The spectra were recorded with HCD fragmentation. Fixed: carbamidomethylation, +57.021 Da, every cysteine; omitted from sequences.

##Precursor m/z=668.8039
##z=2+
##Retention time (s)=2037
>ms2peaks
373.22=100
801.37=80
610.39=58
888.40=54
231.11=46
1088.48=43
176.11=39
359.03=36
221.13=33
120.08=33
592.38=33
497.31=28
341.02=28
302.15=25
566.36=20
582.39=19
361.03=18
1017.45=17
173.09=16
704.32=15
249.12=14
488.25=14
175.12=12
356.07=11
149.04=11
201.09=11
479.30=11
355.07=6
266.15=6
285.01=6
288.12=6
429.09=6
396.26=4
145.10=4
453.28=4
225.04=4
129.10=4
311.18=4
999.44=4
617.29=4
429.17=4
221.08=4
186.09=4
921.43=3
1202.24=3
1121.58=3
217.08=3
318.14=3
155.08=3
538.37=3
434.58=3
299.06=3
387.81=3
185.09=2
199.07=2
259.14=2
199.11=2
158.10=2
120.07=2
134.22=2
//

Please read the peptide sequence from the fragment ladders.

Precursor: m/z 668.8039; charge: 2+; neutral mass: 1335.593 Da.

y ladder (C-terminus first), start = water + proton (19.018):
y1 175.12: +156.10 = R
y3 373.22: +198.10 = tentatively P + T, order unknown
y4 488.25: +115.03 = D
y5 617.29: +129.04 = E
y6 704.32: +87.03 = S
y7 801.37: +97.05 = P
y8 888.40: +87.03 = S
y9 1017.45: +129.05 = E
y10 1088.48: +71.03 = A
Remainder from the last y ion to MH+: 248.12 = tentatively F + T, order unknown

Combined: <248.12>AESPSED<198.10>R. These steps give only the mass of each gap.

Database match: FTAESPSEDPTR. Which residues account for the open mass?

FT weighs 248.116, for the gap of 248.12.
PT weighs 198.100, for the gap of 198.10.
Calculated mass 1335.594 Da; observed 1335.593 Da.

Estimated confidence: confident, 99%
Annotated peaks:
ion	m/z
imm F	120.08
int TA-CO	145.10
int TA-H2O	155.08
int TA	173.09
y1	175.12
int SP	185.09
int ES-H2O	199.07
int PT	199.11
int AE	201.09
int ES	217.08
a2	221.13
b2-H2O	231.11
b2	249.12
y2-NH3	259.14
int AES	288.12
b3-H2O	302.15
y3	373.22
y4	488.25
y5	617.29
y6	704.32
y7	801.37
y8	888.40
y9-H2O	999.44
y9	1017.45
y10	1088.48